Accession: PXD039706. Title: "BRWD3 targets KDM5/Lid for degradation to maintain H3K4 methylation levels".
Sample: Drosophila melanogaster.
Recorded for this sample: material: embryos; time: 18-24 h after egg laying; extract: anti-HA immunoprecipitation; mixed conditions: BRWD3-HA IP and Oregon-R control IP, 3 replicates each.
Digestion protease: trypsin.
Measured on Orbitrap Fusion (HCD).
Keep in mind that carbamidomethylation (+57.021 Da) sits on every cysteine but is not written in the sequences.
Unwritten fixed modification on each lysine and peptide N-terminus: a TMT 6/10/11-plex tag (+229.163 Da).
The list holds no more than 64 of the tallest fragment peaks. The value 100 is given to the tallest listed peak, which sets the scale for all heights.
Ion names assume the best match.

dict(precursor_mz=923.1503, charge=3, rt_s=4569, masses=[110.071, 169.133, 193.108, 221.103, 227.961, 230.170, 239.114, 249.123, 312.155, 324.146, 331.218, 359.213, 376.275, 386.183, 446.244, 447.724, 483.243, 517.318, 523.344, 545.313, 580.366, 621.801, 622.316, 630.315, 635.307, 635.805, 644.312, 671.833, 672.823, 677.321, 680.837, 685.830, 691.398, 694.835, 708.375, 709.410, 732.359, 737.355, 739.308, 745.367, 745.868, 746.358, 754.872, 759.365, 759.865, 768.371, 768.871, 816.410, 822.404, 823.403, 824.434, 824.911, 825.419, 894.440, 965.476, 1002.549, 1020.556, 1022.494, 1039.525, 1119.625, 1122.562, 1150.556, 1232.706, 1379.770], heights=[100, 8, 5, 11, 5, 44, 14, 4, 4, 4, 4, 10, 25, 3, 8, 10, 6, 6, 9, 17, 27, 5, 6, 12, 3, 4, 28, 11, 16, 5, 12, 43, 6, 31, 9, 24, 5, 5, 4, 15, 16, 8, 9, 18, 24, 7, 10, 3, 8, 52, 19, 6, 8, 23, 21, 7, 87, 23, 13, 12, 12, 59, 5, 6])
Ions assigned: 376.275 -> y1 +K | 523.344 -> y2 +F | 580.366 -> y3 +G | 709.410 -> y4 +E | 824.434 -> y5 +D | 1020.556 -> y7 +PV | 1119.625 -> y8 +V | 1232.706 -> y9 +L | 1379.770 -> y10 +F | 359.213 -> b1 +E | 446.244 -> b2 +S | 545.313 -> b3 +V | 708.375 -> b4 +Y | 823.403 -> b5 +D | 894.440 -> b6 +A | 965.476 -> b7 +A | 1022.494 -> b8 +G | 1150.556 -> b9 +Q | 644.312 -> b10^2 +H | 694.835 -> b11^2 +T | 768.371 -> b12^2 +F | 824.911 -> b13^2 +L | 691.398 -> y4-18 | 1002.549 -> y7-18 | 635.307 -> b10-18^2 | 635.805 -> b10-17^2 | 685.830 -> b11-18^2 | 759.365 -> b12-18^2 | 331.218 -> a1 | 517.318 -> a3 | 1122.562 -> a9 | 221.103 -> HT-18 internal | 239.114 -> HT internal | 249.123 -> TF internal | 312.155 -> PVD internal | 386.183 -> HTF internal | 110.071 -> Imm-H | 230.170 -> tag ion | 759.865 -> b12-18^2 M+1 | 768.871 -> b12^2 M+1 | 825.419 -> b13^2 M+1
Leading candidate: ESVYDAAGQHTFLVPVDEGFK
How sure: confident, 99%
Modified residues: only the fixed ones
Calculated monoisotopic mass: 2766.4270 Da
Mass error: +0.7 ppm
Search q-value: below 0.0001
Protein: Fasciclin-1 (Fas1, P10674)
Precursor neutral mass: 2766.429 Da
Order taken from the database: P15-V16